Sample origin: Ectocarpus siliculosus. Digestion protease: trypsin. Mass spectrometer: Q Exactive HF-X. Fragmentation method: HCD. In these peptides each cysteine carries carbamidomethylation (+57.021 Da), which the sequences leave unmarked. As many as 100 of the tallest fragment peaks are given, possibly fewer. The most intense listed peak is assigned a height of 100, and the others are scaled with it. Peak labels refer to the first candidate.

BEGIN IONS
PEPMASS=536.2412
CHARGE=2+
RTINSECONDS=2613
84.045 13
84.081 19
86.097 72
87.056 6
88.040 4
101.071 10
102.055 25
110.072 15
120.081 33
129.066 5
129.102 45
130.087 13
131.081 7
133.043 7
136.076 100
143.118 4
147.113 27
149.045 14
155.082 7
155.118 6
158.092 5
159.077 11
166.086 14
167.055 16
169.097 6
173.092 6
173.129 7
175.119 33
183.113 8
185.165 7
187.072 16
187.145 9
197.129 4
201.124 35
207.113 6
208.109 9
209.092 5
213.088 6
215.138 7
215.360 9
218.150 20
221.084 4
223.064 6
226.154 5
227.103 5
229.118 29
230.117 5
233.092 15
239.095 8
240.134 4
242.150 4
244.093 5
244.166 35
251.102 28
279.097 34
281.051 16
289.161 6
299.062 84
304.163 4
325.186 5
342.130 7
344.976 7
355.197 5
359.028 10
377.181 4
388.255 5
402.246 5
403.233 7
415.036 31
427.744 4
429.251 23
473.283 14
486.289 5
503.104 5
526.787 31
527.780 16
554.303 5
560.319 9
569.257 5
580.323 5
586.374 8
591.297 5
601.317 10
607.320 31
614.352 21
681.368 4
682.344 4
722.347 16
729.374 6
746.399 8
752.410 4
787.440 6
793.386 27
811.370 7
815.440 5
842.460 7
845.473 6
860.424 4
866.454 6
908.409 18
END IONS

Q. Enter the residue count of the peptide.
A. It contains 9 residues.

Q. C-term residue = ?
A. Arginine, i.e. R.

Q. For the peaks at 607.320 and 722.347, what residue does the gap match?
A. Delta = 115.027; match: aspartate (D) (residue mass 115.027).

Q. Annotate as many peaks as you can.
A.
* 84.045 = imm E-H2O
* 88.040 = imm D
* 102.055 = imm E
* 120.081 = imm F
* 136.076 = imm Y
* 158.092 = y1-NH3
* 175.119 = y1
* 244.093 = ADG internal
* 251.102 = a2
* 279.097 = b2
* 304.163 = y2
* 403.233 = y3
* 607.320 = y5
* 722.347 = y6
* 793.386 = y7
* 908.409 = y8

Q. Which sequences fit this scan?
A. YDADGFVER
Posterior probability: 0.99
Next best: none
Likely also present: QPVCLAINR, 2+, precursor 535.79. Ions: y2 289.161, b3 325.186, y3 402.246, y4 473.283, y6 746.399